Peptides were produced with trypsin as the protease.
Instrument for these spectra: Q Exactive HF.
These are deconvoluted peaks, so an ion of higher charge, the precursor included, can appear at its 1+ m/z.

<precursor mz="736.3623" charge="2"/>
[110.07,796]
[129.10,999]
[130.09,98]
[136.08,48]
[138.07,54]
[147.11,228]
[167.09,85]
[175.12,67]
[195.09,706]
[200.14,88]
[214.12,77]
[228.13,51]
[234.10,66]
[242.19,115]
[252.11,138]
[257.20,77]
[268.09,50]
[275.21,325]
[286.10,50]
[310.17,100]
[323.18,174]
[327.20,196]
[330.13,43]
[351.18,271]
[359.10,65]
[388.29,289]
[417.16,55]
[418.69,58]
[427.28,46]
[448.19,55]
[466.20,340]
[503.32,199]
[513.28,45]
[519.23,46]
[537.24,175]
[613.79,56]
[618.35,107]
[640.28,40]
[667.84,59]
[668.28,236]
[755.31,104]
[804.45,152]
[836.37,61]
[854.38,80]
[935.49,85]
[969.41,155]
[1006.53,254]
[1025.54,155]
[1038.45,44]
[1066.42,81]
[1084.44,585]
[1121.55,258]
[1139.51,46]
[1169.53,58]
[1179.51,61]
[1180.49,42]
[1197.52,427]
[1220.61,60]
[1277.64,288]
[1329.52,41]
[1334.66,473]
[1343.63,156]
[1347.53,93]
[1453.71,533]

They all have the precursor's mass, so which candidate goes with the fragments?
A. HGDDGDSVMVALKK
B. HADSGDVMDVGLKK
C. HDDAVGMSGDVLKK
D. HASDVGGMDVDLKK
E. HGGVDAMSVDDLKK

Final answer: E, HGGVDAMSVDDLKK. Matched b and y ion counts: 9 for A, 7 for B, 7 for C, 10 for D and 24 for E.

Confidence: 99%
Fragment ions:
ion	m/z
y(1)-H2O	129.10
imm H	110.07
b(2)	195.09
b(11)	1084.44
y(13)	1334.66
b(12)	1197.52
b(5)	466.20
y(2)	275.21
y(3)	388.29
y(12)	1277.64
b(4)	351.18
y(10)	1121.55
y(9)	1006.53
b(7)	668.28
y(1)	147.11
y(4)	503.32
b(6)	537.24
a(4)	323.18
b(10)	969.41
y(7)	804.45
b(3)	252.11
int(LK)	242.19
y(5)	618.35
b(8)	755.31
y(1)-NH3	130.09
y(8)	935.49
a(2)	167.09
b(11)-H2O	1066.42
b(9)	854.38
int(GGV)	214.12
y(2)-H2O	257.20
b(3)-H2O	234.10
b(12)-H2O	1179.51
b(9)-H2O	836.37
y(11)	1220.61
y(13) 2+	667.84
a(12)	1169.53
b(9)-H2O 2+	418.69
b(5)-H2O	448.19
int(SVDD)	417.16
b(6)-H2O	519.23
int(VDD)	330.13
a(7)	640.28